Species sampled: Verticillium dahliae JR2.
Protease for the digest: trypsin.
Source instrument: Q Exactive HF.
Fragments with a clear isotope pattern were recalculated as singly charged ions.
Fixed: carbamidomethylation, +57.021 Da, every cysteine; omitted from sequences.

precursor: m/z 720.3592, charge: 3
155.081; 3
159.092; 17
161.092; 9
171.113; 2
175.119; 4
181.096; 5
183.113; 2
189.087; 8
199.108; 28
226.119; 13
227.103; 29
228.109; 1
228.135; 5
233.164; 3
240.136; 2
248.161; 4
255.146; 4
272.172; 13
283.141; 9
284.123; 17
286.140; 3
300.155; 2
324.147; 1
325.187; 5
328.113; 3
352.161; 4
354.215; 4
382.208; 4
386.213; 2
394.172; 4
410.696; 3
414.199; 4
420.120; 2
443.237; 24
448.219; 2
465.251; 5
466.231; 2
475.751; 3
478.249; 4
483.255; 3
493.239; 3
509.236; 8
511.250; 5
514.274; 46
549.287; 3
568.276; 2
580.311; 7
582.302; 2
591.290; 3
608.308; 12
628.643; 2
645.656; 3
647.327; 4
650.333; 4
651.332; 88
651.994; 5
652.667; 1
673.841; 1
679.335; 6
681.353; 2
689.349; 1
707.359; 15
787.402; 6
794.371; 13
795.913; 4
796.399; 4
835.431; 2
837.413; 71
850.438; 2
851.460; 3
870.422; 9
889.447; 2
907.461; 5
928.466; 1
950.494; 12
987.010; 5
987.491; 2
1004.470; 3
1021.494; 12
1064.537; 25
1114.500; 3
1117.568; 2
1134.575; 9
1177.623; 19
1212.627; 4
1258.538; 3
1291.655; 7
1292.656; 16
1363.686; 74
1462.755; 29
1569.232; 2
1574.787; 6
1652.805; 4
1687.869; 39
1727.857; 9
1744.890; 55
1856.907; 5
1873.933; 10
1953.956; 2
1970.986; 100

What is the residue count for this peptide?
Peptide length = 20 residues.

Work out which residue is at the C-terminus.
The residue is arginine (R).

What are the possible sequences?
STPEGPQVADLNIWHAGNPR
Match confidence: secure
Not ruled out: none in contention

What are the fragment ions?
155.08	GP internal
159.09	imm(W)
161.09	a2
171.11	VA internal
175.12	y1
181.10	TP-H2O internal
189.09	b2
199.11	TP internal
226.12	PQ internal
227.10	PE internal
228.14	QV internal
255.15	y2-NH3
272.17	y2
283.14	GPQ internal
284.12	PEG internal
286.14	b3
300.16	ADL internal
324.15	WH internal
325.19	PQV internal
382.21	GPQV internal
386.21	y3
410.70	y7-NH3++
414.20	QVAD internal
443.24	y4
475.75	y8++
509.24	PEGPQ internal
511.25	PQVAD internal
514.27	y5
608.31	PEGPQV internal
651.33	y6
673.84	y12-NH3++
787.40	y14-NH3++
795.91	y14++
835.43	y15-H2O++
837.41	y7
928.47	y17-H2O++
950.49	y8
1064.54	y9
1177.62	y10
1292.66	y11
1363.69	y12
1462.76	y13
1687.87	y15
1727.86	y16-NH3
1744.89	y16
1856.91	y17-NH3
1873.93	y17
1953.96	y18-NH3
1970.99	y18